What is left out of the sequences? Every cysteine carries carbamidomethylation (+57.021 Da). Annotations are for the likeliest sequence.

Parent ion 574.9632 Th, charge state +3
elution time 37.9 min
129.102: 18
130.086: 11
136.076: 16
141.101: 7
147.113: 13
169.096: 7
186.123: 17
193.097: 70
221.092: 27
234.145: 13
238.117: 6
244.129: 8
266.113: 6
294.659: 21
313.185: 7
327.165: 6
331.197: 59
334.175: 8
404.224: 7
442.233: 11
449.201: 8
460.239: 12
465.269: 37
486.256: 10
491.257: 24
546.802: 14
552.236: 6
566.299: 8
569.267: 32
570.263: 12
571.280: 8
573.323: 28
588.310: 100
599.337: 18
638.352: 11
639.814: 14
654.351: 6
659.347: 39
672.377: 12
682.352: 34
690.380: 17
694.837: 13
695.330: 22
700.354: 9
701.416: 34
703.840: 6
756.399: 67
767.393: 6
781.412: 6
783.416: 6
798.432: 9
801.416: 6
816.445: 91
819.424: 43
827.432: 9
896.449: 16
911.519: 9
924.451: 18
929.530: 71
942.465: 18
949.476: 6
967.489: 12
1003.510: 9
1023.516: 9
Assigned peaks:
m/z 404.224: y4
m/z 491.257: y5
m/z 588.310: y6
m/z 294.659: y6++
m/z 659.347: y7
m/z 756.399: y8
m/z 827.432: y9
m/z 942.465: y10
m/z 569.267: b7
m/z 682.352: b8
m/z 781.412: b9
m/z 896.449: b10
m/z 967.489: b11
m/z 571.280: y6-NH3
m/z 924.451: y10-H2O
m/z 1023.516: y11-H2O
m/z 266.113: b3-NH3
m/z 552.236: b7-NH3
m/z 949.476: b11-H2O
m/z 327.165: APSA internal
Assignment: QT[Dehydrated]AASAGLVDAPAPSAASR 70% or QTAASAGLVD[Dehydrated]APAPSAASR 10% or QTAAS[Dehydrated]AGLVDAPAPSAASR 5%
The doubt is over which residue is modified.
Protein: Synapsin-2 (Syn2, Q63537) | Residues: 94-112 | Taxon: Rattus norvegicus

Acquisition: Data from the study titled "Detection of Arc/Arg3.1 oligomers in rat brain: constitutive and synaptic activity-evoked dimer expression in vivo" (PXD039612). The sample was taken from Rattus norvegicus. enzyme=trypsin. Measured on Orbitrap Exploris 480 (HCD).